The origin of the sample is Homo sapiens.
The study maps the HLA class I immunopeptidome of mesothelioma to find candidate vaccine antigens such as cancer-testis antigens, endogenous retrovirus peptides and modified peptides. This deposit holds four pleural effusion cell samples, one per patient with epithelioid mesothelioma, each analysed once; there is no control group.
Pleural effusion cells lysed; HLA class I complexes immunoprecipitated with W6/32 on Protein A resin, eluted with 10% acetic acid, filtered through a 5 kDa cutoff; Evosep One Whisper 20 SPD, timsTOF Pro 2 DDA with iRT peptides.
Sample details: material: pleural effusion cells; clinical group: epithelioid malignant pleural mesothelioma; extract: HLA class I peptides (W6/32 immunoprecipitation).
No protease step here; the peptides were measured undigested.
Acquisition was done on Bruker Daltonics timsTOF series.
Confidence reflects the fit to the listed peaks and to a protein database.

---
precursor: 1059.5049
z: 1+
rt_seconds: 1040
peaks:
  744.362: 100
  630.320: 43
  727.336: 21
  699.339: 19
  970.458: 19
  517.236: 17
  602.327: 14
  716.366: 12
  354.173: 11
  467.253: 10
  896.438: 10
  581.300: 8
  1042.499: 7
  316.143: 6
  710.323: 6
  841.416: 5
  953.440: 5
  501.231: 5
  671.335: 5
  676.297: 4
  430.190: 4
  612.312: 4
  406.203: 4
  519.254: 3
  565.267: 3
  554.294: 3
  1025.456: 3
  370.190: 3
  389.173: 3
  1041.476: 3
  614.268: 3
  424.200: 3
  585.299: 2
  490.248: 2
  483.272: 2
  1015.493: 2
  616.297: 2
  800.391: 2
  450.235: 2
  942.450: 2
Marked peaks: 316.143 is y3 +PEA | 430.190 is y4 +N | 671.335 is y6 +QL | 896.438 is y8 +PQ | 389.173 is b3 +YPQ | 517.236 is b4 +Q | 630.320 is b5 +L | 744.362 is b6 +N | 841.416 is b7 +P | 970.458 is b8 +E | 612.312 is b5-H2O | 727.336 is b6-NH3 | 953.440 is b8-NH3 | 602.327 is a5 | 716.366 is a6 | 942.450 is a8 | 1041.476 is p-H2O | 354.173 is int. PQQ | 467.253 is int. PQQL | 581.300 is int. PQQLN
Possible sequences:
1) YPQQLNPEA	confident, 99%
Modifications: none
Calculated monoisotopic mass: 1058.5033 Da
Mass error: -5.3 ppm
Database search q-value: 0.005
Protein match: Transcription factor Maf (MAF, O75444)
Residues the ladder does not order: P2-Q3